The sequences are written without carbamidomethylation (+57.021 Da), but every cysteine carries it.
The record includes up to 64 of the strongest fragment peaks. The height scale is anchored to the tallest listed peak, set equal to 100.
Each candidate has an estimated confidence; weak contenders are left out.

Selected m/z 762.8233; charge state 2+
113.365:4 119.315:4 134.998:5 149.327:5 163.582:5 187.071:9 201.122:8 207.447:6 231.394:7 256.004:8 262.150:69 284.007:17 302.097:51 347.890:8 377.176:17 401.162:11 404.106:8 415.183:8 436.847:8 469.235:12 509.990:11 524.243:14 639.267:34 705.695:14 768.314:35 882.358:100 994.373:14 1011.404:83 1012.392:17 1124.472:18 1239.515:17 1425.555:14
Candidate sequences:
  VGEDLENEDFDSR, probability 0.99
Theoretical neutral mass: 1523.6376 Da
Mass error: -3.6 ppm
Share of listed intensity explained: 77%
Bonds covered: 10 of 12
Observed mass: 1523.632 Da
Order taken from the database: G2-E3, S12-R13
Fragment ions:
882.358,y7
1011.404,y8
262.150,y2
302.097,internal GED
768.314,y6
639.267,y5
1124.472,y9
1239.515,y10
377.176,y3
524.243,y4
994.373,y8-NH3
1425.555,y12
401.162,b4
187.071,internal GE
415.183,internal GEDL

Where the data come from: The biological source of the sample is Homo sapiens. The peptide ions were fragmented by HCD.